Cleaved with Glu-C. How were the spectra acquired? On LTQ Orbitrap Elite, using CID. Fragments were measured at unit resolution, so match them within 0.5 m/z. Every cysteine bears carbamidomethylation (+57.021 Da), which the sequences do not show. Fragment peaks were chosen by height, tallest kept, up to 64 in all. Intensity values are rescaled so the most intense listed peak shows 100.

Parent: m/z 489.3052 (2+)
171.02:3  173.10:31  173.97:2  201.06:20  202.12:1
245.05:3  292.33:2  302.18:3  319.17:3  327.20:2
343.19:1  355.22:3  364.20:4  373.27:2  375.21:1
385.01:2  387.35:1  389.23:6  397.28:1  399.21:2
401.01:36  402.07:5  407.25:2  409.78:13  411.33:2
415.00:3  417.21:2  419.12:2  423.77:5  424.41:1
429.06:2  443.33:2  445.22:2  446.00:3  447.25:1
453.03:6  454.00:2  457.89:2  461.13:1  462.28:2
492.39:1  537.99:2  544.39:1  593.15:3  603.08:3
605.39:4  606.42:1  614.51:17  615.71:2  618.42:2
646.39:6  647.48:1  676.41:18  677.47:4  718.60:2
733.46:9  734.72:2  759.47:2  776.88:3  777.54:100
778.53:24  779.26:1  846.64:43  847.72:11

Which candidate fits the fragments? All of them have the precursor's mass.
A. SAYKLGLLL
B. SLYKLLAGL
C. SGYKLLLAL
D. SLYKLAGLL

The answer is SLYKLAGLL, option D. Matched b and y ion counts: 7 for A, 12 for B, 5 for C and 15 for D.

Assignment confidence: almost certain, 99%
Fragment annotation:
mz,ion
173.10,a2
201.06,b2
302.18,y3
355.22,y4-H2O
364.20,b3
389.23,y7++
446.00,y8++
605.39,b5
606.42,b5 isotope
614.51,y6
676.41,b6
677.47,b6 isotope
733.46,b7
777.54,y7
778.53,y7 isotope
846.64,b8
847.72,b8 isotope